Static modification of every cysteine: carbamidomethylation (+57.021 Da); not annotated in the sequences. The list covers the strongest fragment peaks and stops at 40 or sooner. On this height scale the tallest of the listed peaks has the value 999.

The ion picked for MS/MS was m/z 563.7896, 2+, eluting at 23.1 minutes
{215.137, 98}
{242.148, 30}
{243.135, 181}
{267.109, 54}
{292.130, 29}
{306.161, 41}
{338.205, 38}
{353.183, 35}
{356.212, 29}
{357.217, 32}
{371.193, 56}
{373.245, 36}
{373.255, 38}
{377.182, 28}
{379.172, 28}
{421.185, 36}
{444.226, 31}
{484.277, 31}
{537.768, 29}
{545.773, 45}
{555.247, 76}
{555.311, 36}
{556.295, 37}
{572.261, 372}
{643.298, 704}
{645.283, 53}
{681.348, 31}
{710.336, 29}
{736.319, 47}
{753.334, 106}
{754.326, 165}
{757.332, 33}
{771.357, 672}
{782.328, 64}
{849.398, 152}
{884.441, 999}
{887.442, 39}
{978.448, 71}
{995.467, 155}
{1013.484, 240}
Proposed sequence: LELQAEHMR, 99%
Calculated mass: 1125.5601 Da | Error: +4.1 ppm | Cleavages seen: 6 of 8 | From protein: GTP pyrophosphokinase rsh (spoT, A0A0H3C9W6) | Position in protein: 125-133 | Taxon: Caulobacter vibrioides | Measured neutral mass: 1125.565 Da
Matched peaks:
y7	884.441
y5	643.298
y6	771.357
y4	572.261
y8	1013.484
b2	243.135
y6-NH3	754.326
y8-H2O	995.467
a2	215.137
ELQ internal	371.193
EH internal	267.109
y2	306.161
b3-H2O	338.205
b5	555.311
ELQ-H2O internal	353.183
b4	484.277
LQ internal	242.148

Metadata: The biological source of the sample is Caulobacter vibrioides NA1000. Sample details: strain: NA1000; material: whole cells. The digesting enzyme was trypsin. The experiment used timsTOF Pro as its mass spectrometer.